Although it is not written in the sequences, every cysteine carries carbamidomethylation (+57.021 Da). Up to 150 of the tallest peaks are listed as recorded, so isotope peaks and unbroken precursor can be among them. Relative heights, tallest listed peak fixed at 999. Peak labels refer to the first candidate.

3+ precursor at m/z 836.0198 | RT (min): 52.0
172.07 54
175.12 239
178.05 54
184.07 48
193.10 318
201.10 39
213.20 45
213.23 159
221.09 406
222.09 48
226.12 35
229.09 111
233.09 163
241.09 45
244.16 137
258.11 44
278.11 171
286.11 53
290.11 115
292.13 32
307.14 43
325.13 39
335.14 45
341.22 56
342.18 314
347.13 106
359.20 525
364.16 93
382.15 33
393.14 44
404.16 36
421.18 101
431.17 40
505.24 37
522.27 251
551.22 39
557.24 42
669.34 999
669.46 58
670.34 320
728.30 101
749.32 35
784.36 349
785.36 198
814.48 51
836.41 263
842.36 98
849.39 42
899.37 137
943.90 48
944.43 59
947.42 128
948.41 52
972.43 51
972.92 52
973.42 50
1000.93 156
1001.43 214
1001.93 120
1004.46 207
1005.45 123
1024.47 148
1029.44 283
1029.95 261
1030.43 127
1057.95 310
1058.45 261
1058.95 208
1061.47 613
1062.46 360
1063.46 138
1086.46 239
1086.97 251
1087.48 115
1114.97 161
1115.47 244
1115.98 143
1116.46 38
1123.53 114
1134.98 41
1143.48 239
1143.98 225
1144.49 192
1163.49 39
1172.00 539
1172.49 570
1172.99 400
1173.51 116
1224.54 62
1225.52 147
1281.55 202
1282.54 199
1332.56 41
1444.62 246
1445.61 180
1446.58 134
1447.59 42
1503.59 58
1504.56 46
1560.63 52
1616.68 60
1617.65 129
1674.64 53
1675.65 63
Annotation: 172.07: internal-GGG, 175.12: y1, 193.10: a2, 221.09: b2, 222.09: b2 M+1, 229.09: internal-GGGG, 278.11: b3, 307.14: a4, 335.14: b4, 342.18: y3-17, 359.20: y3, 393.14: internal-GDYG, 431.17: b6-18, 505.24: y4-17, 522.27: y4, 669.34: y5, 670.34: y5 M+1, 784.36: y6, 785.36: y6 M+1, 943.90: y17^2, 947.42: b13, 972.43: y18^2, 1000.93: y19^2, 1001.43: y19^2 M+1, 1001.93: y19^2 M+2, 1004.46: y8, 1029.44: y20^2, 1029.95: y20^2 M+1, 1057.95: y21^2, 1058.45: y21^2 M+1, 1058.95: y21^2 M+2, 1061.47: y9, 1086.46: y22^2, 1086.97: y22^2 M+1, 1087.48: y22^2 M+2, 1114.97: y23^2, 1115.47: y23^2 M+1, 1115.98: y23^2 M+2, 1134.98: y24-17^2, 1143.48: y24^2, 1143.98: y24^2 M+1, 1163.49: y25-17^2, 1172.00: y25^2, 1224.54: y10, 1225.52: b15, 1281.55: y11, 1282.54: y11 M+1, 1444.62: y12, 1445.61: b17, 1616.68: y14
Candidate sequences: {"YGGGGGGGGGGRGDYGYGGYDFYPSR": 0.99}
Modifications: none | Calculated mass: 2505.0370 Da | Bonds covered: 21 of 25 | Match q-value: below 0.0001 | Protein: RRM domain-containing protein (DPMN_128758, A0A9D4H026) | Species: Dreissena polymorpha | Neutral mass: 2505.038 Da

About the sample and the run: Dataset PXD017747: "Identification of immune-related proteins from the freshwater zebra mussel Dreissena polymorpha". The sample derives from Dreissena polymorpha. The proteins were cleaved with trypsin. Analysis was carried out on Q Exactive HF.